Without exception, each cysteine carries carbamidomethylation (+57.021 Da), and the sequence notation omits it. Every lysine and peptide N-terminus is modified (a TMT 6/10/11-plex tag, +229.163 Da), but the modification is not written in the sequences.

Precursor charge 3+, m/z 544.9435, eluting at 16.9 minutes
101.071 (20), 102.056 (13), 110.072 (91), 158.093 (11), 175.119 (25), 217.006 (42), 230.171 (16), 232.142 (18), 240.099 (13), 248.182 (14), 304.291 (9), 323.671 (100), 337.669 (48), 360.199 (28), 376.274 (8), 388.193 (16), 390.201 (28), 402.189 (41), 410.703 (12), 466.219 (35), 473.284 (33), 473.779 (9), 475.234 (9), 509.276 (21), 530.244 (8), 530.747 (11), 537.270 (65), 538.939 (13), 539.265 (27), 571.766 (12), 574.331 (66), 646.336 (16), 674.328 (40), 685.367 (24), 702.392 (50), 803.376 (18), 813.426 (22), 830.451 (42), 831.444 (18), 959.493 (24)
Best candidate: CFHEQQTLQGR
Probability correct: 99%
Modified residues: only the fixed ones; Calculated monoisotopic mass: 1631.8041 Da; Precursor error: +2.8 ppm; Backbone bonds with an ion: 10 of 10; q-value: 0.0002; Protein: Selenocysteine lyase (Scly, Q68FT9); Species: Rattus norvegicus; Stretches of unproven order: none
Annotated peaks: imm. Q at 101.071, imm. E at 102.056, imm. H at 110.072, y1-NH3 at 158.093, y1 at 175.119, intact tag at 230.171, y2 at 232.142, b3++ at 337.669, y3 at 360.199, b1 at 390.201, b4++ at 402.189, b5++ at 466.219, y4 at 473.284, a2 at 509.276, b6++ at 530.244, b2 at 537.270, prec-H2O+++ at 538.939, prec-NH3+++ at 539.265, b7-H2O++ at 571.766, y5 at 574.331, a3 at 646.336, b3 at 674.328, y6-NH3 at 685.367, y6 at 702.392, b4 at 803.376, y7-NH3 at 813.426, y7 at 830.451, y8 at 959.493

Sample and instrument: The origin of the sample is Rattus norvegicus. The sample: material: adenohypophysis; multiplexed conditions: negative control and GnRH (gonadorelin) treated. The protease used was trypsin. Data were collected with HCD fragmentation on Q Exactive HF.